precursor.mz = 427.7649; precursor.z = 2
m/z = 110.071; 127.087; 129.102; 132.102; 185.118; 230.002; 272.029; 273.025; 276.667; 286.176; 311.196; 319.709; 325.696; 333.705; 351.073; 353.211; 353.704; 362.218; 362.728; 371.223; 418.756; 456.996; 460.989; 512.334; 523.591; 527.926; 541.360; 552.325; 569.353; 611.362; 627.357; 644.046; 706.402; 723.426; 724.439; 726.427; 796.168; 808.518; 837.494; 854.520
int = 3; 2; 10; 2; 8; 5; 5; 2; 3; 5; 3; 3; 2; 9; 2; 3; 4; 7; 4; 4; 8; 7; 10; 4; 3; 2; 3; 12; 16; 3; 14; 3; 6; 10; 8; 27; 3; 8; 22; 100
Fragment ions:
* 132.102 = y1 +L
* 286.176 = y3 +PG
* 627.357 = y7
* 726.427 = y8 +V
* 512.334 = b5
* 569.353 = b6 +G
* 333.705 = b7²⁺ +P
* 723.426 = b8 +G
* 362.218 = b8²⁺
* 552.325 = b6-NH3
* 276.667 = b6-NH3²⁺
* 706.402 = b8-NH3
* 353.211 = b8-H2O²⁺
* 353.704 = b8-NH3²⁺
* 541.360 = a6
* 418.756 = precursor-H2O²⁺
* 854.520 = precursor
Matches:
1. KVRAGGPGL (confidence 99%)
Chemical formula: C37H67N13O10
Theoretical neutral mass: 853.5134 Da
Error: +2.2 ppm
Matched intensity: 66%
Precursor neutral mass: 853.515 Da
Order taken from the database: R3-G5

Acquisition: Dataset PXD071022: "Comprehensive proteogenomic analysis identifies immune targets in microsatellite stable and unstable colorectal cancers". The sample was prepared from Homo sapiens. Sample conditions: material: primary tumor tissue (colon); clinical group: colorectal adenocarcinoma; extract: HLA class I peptides (W6/32 immunoprecipitation). No protease was used to prepare these peptides. The mass spectrometer was Orbitrap Ascend.